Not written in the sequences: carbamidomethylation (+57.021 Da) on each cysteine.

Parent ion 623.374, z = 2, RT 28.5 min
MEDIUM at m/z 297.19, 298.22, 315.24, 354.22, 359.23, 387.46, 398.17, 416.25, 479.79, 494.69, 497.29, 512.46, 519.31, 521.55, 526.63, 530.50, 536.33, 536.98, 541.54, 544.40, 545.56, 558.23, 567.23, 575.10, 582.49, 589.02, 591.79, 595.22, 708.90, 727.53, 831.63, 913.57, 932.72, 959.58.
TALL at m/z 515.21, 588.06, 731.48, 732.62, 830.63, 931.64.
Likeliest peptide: GEKTVLVTGTIK - confident, 99%
Mods: none | Calculated mass: 1244.7340 Da | Bond coverage: 5 of 11 | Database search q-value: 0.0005 | Source protein: Superoxide dismutase [Cu-Zn] (SOD1, P04178) | Observed mass: 1244.733 Da | Residues the ladder does not order: G1-E2, L6-V7, T8-K12
Identified fragments: y(5)+ = 519.31; y(7)+ = 731.48; y(8)+ = 830.63; y(9)+ = 931.64; y(10)++ = 530.50; b(3)+ = 315.24; b(4)+ = 416.25; b(5)+ = 515.21; b(7)+ = 727.53; b(3)-H2O+ = 297.19; b(4)-H2O+ = 398.17; b(5)-H2O+ = 497.29; y(8)+ iso1 = 831.63; y(9)+ iso1 = 932.72

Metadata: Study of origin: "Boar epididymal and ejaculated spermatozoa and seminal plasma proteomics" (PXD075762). The material is from Sus scrofa domesticus. Conditions of this sample: strain: Pietrain; material: ejaculated spermatozoa; health: mature fertile; fraction: gel band 17; extract: SDS extraction, SDS-PAGE in-gel tryptic digest. The peptides result from digestion with trypsin. Setup: LTQ Orbitrap Velos, CID. Fragment m/z values are accurate only to about 0.5.